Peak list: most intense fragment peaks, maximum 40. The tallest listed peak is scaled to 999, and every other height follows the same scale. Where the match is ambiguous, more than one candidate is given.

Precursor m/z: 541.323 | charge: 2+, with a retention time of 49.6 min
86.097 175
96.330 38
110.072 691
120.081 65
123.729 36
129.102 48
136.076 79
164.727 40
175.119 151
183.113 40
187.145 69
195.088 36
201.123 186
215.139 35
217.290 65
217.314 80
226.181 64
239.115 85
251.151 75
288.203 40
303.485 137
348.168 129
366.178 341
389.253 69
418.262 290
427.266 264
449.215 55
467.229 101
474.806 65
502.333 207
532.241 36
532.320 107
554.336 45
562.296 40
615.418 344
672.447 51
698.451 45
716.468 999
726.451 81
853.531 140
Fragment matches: 86.097: imm(L/I), 110.072: imm(H), 175.119: y1, 187.145: internal TI-CO, 201.123: a2, 215.139: internal TI, 239.115: internal HT, 251.151: internal LH, 288.203: y2, 348.168: b3-H2O, 366.178: b3, 389.253: y3, 418.262: y7-H2O++, 427.266: y7++, 449.215: b4-H2O, 467.229: b4, 474.806: y8-H2O++, 502.333: y4, 532.320: precursor-H2O++, 562.296: b5-H2O, 615.418: y5, 698.451: y6-H2O, 716.468: y6, 853.531: y7
Top hit: DLHTILTLR [99%]
PTMs: none; Formula: C48H84N14O14; Calculated mass: 1080.6291 Da; Intensity explained: 83%; Bond coverage: 7 of 8; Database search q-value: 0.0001; Protein's organism: Drosophila melanogaster; Measured neutral mass: 1080.631 Da

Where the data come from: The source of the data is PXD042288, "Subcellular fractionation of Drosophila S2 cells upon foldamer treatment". Source organism: Drosophila melanogaster. Protein digestion was performed with trypsin. Instrument: Q Exactive HF (fragmentation by HCD).